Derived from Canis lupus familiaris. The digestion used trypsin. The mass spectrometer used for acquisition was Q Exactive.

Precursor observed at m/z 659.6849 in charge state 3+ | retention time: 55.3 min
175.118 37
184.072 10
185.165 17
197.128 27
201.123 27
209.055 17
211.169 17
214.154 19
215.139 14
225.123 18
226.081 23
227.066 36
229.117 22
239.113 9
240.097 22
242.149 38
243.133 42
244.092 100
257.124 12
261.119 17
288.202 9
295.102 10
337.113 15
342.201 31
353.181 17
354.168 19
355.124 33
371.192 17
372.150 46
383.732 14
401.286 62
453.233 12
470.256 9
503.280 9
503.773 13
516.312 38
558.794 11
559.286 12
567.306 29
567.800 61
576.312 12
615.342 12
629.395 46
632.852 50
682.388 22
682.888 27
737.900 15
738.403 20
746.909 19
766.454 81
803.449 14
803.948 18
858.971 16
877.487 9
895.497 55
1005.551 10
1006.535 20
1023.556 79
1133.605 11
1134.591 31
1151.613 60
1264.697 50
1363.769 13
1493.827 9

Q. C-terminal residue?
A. Arginine, R.

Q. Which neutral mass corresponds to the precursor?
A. 1976.033 Da, found by subtracting 1.00728 from the m/z and multiplying the difference by 3.

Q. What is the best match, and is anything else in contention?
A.
* DQQLEVLQQEHLDLLR (confidence 99%)

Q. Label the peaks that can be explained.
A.
y(1)	175.118
y(2)	288.202
y(3)	401.286
y(4)	516.312
y(5)	629.395
y(6)	766.454
y(6)^2+	383.732
y(7)	895.497
y(8)	1023.556
y(9)	1151.613
y(9)^2+	576.312
y(10)	1264.697
y(10)^2+	632.852
y(11)	1363.769
y(11)^2+	682.388
y(12)^2+	746.909
y(13)^2+	803.449
b(2)	244.092
b(3)	372.150
y(7)-H2O	877.487
y(8)-H2O	1005.551
y(8)-NH3	1006.535
y(8)-H2O^2+	503.280
y(8)-NH3^2+	503.773
y(9)-H2O	1133.605
y(9)-NH3	1134.591
y(9)-H2O^2+	567.306
y(9)-NH3^2+	567.800
y(12)-H2O^2+	737.900
y(14)-NH3^2+	858.971
b(2)-H2O	226.081
b(2)-NH3	227.066
b(3)-NH3	355.124
internal-EV-CO	201.123
internal-QL-CO	214.154
internal-LE-CO	215.139
internal-LE-H2O	225.123
internal-EV	229.117
internal-QL	242.149
internal-LE	243.133
internal-QQ	257.124
internal-LEV	342.201
internal-QLE-H2O	353.181
internal-QLE	371.192
y(11)^2+ M+1	682.888
y(12)-H2O^2+ M+1	738.403
y(13)^2+ M+1	803.948

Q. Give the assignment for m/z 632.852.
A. Peak m/z 632.852 -> y(10)^2+: the last 10 residues (LQQEHLDLLR), charge 2+.